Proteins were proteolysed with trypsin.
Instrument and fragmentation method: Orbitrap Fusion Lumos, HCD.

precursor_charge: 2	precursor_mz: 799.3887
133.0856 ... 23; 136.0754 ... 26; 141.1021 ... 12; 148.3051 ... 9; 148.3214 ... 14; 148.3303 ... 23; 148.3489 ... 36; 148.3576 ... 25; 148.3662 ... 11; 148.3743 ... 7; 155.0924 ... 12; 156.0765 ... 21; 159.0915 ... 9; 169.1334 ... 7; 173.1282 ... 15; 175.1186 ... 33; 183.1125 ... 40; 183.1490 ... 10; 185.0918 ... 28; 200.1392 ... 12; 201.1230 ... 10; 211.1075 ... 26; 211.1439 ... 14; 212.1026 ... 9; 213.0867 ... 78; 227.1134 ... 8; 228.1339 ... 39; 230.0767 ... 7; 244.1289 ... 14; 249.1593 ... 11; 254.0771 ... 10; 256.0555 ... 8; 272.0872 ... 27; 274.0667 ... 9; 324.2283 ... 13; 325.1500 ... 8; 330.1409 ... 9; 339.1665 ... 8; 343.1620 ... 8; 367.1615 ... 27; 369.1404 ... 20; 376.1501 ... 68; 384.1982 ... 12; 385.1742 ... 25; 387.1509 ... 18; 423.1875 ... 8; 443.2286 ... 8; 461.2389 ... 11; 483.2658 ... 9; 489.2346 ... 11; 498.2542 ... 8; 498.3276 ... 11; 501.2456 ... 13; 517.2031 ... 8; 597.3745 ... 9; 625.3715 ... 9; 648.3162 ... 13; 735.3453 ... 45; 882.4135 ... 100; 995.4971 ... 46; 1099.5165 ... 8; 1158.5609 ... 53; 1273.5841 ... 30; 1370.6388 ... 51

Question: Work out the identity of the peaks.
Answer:
- imm(Y), 136.0754
- y1, 175.1186
- a2, 200.1392
- b2-NH3, 211.1075
- b2, 228.1339
- int. PDY, 376.1501
- b4-NH3, 423.1875
- int. PDYL, 489.2346
- y7++, 498.2542
- y3, 501.2456
- y4, 648.3162
- y5, 735.3453
- y6, 882.4135
- y7, 995.4971
- y8, 1158.5609
- y9, 1273.5841
- y10, 1370.6388

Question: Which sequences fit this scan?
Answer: LNPDYLFSFYYR - near certain

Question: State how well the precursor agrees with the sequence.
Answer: Theoretical m/z = 799.3879, thus error = +1.0 ppm.

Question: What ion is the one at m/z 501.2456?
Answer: m/z 501.2456, ion y3, the last 3 residues (YYR), charge 1+.

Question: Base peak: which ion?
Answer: What appears at m/z 882.4135 is y6, namely the last 6 residues (FSFYYR), charge 1+.